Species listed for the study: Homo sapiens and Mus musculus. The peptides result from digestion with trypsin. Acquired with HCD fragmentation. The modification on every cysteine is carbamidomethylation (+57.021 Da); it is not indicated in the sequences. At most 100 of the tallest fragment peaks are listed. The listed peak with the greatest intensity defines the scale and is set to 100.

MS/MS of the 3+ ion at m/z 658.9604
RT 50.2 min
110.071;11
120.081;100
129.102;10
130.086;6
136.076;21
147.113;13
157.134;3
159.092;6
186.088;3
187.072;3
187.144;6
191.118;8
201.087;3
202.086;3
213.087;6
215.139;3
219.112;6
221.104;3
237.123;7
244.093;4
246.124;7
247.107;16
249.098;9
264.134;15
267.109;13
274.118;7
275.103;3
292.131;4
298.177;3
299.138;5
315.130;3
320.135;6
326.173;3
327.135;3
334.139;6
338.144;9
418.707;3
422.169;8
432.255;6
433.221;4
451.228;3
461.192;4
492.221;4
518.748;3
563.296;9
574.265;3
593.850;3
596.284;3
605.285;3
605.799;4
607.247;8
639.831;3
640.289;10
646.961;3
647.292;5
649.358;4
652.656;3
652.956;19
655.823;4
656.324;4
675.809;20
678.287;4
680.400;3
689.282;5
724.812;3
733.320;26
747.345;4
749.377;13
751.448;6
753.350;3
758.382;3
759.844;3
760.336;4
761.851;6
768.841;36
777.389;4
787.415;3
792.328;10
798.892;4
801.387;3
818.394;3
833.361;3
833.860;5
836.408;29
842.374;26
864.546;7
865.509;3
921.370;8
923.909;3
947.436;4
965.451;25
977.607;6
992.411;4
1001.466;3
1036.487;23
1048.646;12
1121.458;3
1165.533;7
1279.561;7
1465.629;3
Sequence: QYFADANEAESWMREK (99%)
Modified residues: none
Elemental formula: C86H123N23O29S
Precursor error: +0.8 ppm
Explained intensity: 69%
Measured neutral mass: 1973.859 Da
Cleavage: one end was not made by the enzyme
Order not shown by the fragments: R14-E15
Peak identities: y(1) (147.113), y(3) (432.255), y(4) (563.296), y(5) (749.377), y(6) (836.408), y(6) 2+ (418.707), y(7) (965.451), y(8) (1036.487), y(8) 2+ (518.748), y(9) (1165.533), y(10) (1279.561), y(10) 2+ (640.289), y(11) 2+ (675.809), y(12) (1465.629), y(12) 2+ (733.320), y(13) 2+ (768.841), y(14) 2+ (842.374), y(15) 2+ (923.909), b(2) (292.131), y(1)-H2O (129.102), y(1)-NH3 (130.086), y(6)-H2O (818.394), y(7)-H2O (947.436), y(9)-H2O 2+ (574.265), y(12)-NH3 2+ (724.812), y(14)-NH3 2+ (833.860), b(2)-H2O (274.118), b(2)-NH3 (275.103), b(3)-NH3 (422.169), b(4)-H2O (492.221), b(5)-H2O (607.247), b(6)-H2O (678.287), b(7)-H2O (792.328), b(8)-H2O (921.370), b(9)-H2O (992.411), b(10)-H2O (1121.458), a(2) (264.134), precursor-H2O 3+ (652.956), AN internal (186.088), AD internal (187.072), FA-CO internal (191.118), EA internal (201.087), FA internal (219.112), NE internal (244.093), ANE internal (315.130), FAD internal (334.139), imm F (120.081), imm Y (136.076), imm W (159.092)